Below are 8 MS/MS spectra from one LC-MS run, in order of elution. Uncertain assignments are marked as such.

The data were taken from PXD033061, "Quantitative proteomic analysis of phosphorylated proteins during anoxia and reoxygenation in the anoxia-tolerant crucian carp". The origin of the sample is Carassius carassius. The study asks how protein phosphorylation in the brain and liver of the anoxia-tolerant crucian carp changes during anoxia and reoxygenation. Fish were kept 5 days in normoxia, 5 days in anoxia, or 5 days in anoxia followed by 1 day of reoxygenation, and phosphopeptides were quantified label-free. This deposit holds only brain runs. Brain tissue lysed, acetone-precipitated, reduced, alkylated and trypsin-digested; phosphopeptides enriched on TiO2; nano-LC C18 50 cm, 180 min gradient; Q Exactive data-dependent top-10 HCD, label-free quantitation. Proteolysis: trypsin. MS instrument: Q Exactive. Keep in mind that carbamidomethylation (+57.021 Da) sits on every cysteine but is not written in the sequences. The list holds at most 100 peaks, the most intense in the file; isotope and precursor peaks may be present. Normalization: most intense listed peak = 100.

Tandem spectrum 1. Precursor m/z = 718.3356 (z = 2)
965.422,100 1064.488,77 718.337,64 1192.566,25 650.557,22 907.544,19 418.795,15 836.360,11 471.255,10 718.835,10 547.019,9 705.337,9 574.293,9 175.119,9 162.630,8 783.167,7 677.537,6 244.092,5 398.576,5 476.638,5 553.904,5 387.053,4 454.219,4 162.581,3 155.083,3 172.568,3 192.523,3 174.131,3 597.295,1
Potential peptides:
1. NEKVEMMGLNDR	99%
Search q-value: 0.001
Interpreted peaks: 175.12 y1, 574.29 y5, 705.34 y6, 836.36 y7, 965.42 y8, 1064.49 y9, 1192.57 y10, 244.09 b2, 471.26 b4, 718.34 precursor++, 718.84 precursor++ isotope

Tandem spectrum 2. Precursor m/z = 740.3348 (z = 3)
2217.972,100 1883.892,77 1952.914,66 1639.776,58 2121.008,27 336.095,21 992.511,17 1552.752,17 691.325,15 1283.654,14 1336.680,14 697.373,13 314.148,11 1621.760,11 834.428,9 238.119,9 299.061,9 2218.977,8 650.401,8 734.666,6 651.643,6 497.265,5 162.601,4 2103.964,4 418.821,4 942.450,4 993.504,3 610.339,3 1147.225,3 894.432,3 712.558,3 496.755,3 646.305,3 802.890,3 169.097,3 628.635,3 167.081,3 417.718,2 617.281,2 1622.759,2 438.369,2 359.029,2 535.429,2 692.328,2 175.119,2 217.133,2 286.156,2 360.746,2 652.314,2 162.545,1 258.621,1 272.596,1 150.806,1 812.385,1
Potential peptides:
1. PAS[+79.9663]PFSTDGSTVGTHSLGHQR	99%
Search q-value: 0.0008
Interpreted peaks: 175.12 y1, 497.27 y4, 610.34 y5, 697.37 y6, 834.43 y7, 417.72 y7++, 992.51 y9, 496.76 y9++, 1336.68 y13, 1552.75 y15, 1639.78 y16, 1883.89 y18, 942.45 y18++, 628.64 y18+++, 169.10 b2, 336.10 b3, 1621.76 y16-H2O, 1952.91 y19-H3PO4, 238.12 b3-H3PO4, 734.67 precursor-NH3+++, 2218.98 precursor, 1622.76 y16-H2O isotope

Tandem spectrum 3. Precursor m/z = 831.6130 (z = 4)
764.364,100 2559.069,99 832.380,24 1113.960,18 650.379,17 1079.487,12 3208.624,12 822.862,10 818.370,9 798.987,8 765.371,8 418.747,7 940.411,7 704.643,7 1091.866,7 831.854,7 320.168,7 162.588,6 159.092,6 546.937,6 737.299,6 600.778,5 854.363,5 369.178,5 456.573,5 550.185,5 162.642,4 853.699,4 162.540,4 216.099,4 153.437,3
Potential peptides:
1. RGRPGDRYESMSGGGYDNNSSWEPYQSGGR selected as M+1	55%
Interpreted peaks: 764.36 y7, 1079.49 y9, 320.17 b6++, 2559.07 b23, 853.70 b23+++, 940.41 b25+++, 1113.96 b21-NH3++, 216.10 int. QS, 159.09 W immonium, 765.37 y7 isotope

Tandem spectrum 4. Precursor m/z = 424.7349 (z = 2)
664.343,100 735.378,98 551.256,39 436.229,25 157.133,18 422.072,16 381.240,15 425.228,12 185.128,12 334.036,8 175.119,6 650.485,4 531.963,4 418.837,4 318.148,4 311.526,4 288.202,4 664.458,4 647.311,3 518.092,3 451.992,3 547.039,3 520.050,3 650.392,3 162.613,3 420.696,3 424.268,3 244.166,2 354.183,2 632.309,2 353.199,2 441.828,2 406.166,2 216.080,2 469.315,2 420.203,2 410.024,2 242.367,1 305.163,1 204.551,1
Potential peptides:
1. IALN[+0.9840]NFR	98%
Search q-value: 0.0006
Interpreted peaks: 175.12 y1, 436.23 y3, 551.26 y4, 664.34 y5, 735.38 y6, 185.13 b2, 305.16 y2-NH3, 647.31 y5-NH3, 157.13 a2

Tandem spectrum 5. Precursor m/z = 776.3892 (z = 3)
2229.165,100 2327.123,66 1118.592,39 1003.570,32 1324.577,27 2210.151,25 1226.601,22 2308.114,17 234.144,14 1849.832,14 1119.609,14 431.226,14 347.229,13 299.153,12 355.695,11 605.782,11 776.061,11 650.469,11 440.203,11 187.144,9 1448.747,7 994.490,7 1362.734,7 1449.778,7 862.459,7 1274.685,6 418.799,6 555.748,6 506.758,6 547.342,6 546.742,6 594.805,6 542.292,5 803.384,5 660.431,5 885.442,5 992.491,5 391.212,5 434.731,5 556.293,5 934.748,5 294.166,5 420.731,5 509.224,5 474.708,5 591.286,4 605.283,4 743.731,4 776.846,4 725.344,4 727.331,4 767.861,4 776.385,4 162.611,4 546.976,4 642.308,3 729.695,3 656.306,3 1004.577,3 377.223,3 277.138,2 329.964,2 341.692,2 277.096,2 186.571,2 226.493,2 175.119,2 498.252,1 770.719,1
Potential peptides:
1. HRHPS[+79.9663]LASSGVN[+0.9840]GGTQLSILSK	90%
Interpreted peaks: 234.14 y2, 347.23 y3, 547.34 y5, 660.43 y6, 1003.57 y10, 1118.59 y11, 1274.69 y13, 1448.75 y15, 294.17 b2, 431.23 b3, 440.20 b7++, 555.75 b10++, 605.28 b11++, 1324.58 b12, 277.14 b2-NH3, 299.15 b5-H3PO4++, 355.70 b6-H3PO4++, 391.21 b7-H3PO4++, 434.73 b8-H3PO4++, 474.71 b8-H2O++, 506.76 b10-H3PO4++, 546.74 b10-H2O++, 556.29 b11-H3PO4++, 1226.60 b12-H3PO4, 642.31 b13-H3PO4++, 1849.83 b18-H2O, 885.44 b18-H3PO4++, 743.73 precursor-H3PO4+++, 770.72 precursor-NH3+++, 776.39 precursor+++, 1004.58 y10 isotope

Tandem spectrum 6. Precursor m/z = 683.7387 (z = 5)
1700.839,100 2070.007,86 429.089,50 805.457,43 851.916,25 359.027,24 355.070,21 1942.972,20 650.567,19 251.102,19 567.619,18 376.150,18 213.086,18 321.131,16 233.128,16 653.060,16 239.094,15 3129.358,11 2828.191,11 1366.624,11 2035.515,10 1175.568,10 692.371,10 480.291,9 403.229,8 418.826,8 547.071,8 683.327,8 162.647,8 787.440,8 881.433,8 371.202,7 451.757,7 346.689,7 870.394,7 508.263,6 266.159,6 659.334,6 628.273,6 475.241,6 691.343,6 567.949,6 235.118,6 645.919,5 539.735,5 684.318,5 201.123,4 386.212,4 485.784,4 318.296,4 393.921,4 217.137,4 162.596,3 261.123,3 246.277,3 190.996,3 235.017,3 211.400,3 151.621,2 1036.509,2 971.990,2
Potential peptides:
1. KHTLPDLPYDYGALEPHICAEIMQ[+0.9840]LHHSK	70%
2. KHTLPDLPYDYGALEPHICAEIMQLHHSK selected as M+1	10%
Interpreted peaks for the first candidate: 371.20 y3, 508.26 y4, 881.43 y7, 1036.51 y18++, 691.34 y18+++, 1175.57 y20++, 266.16 b2, 480.29 b4, 692.37 b6, 346.69 b6++, 805.46 b7, 403.23 b7++, 451.76 b8++, 787.44 b7-H2O

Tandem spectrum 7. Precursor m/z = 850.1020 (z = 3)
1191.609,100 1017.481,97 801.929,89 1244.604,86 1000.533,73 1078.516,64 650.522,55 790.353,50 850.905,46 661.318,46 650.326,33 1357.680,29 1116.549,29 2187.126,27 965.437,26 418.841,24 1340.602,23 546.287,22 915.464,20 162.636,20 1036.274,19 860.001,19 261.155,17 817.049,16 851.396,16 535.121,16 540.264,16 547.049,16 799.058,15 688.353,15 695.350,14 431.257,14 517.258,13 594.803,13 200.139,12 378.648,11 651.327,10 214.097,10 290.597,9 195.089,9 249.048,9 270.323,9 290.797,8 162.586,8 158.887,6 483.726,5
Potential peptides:
1. GHLDNISNNLLIGAVNIEN[+0.9840]DAVNK	99%
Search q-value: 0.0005 | Protein match: Aconitate hydratase, mitochondrial (LOC113056047, A0A6P6L179) | Residues: 610-633
Interpreted peaks: 261.16 y2, 431.26 y4, 546.29 y5, 661.32 y6, 790.35 y7, 1017.48 y9, 1116.55 y10, 1244.60 y12, 1357.68 y13, 195.09 b2, 650.33 b6, 965.44 b9, 1078.52 b10, 1191.61 b11, 651.33 b6 isotope

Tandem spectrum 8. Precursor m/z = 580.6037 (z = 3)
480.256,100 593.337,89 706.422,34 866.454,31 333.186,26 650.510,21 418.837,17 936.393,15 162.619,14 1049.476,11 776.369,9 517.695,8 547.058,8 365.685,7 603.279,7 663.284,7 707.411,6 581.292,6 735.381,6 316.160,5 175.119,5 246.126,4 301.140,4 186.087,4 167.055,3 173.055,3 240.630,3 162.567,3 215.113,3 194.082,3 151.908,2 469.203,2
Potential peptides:
1. N[+0.9840]GGS[+79.9663]VHQICLLFTGR	90%
Interpreted peaks: 175.12 y1, 333.19 y3, 480.26 y4, 240.63 y4++, 593.34 y5, 706.42 y6, 866.45 y7, 173.06 b2, 517.70 b9++, 215.11 y2-NH3, 316.16 y3-NH3, 735.38 y13-H3PO4++, 663.28 b7-H3PO4, 776.37 b8-H3PO4, 936.39 b9-H3PO4, 1049.48 b10-H3PO4